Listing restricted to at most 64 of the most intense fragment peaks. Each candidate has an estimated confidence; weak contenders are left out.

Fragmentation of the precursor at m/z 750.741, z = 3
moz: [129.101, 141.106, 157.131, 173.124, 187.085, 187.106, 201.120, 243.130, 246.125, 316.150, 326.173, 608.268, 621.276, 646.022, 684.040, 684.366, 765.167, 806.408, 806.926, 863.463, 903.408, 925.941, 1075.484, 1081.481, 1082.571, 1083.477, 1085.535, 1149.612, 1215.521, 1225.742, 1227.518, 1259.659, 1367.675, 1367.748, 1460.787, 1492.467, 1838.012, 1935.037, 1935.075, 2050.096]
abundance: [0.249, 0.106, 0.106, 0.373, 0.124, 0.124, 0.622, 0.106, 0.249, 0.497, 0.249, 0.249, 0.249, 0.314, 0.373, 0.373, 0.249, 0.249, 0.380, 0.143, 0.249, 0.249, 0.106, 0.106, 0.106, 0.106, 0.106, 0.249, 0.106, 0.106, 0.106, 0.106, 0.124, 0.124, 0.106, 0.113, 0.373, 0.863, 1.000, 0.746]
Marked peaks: 1838.01 [y15] | 1935.08 [y16] | 2050.10 [y17] | 684.04 [y17^3] | 201.12 [b2] | 316.15 [b3] | 326.17 [internal-LDP]
Best match: SLDPLIEQESLTHKEQVKR
Probability: 0.60
Alternatives: none of these, 0.40
Observed mass: 2249.201 Da

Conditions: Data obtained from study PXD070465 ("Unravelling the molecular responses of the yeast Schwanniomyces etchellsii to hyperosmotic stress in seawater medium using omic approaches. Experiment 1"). Conditions of this sample: organism: Schwanniomyces etchellsii; strain: CECT 11406; material: yeast cells. The enzyme used for digestion was trypsin. What were the spectra measured on? TripleTOF 6600+.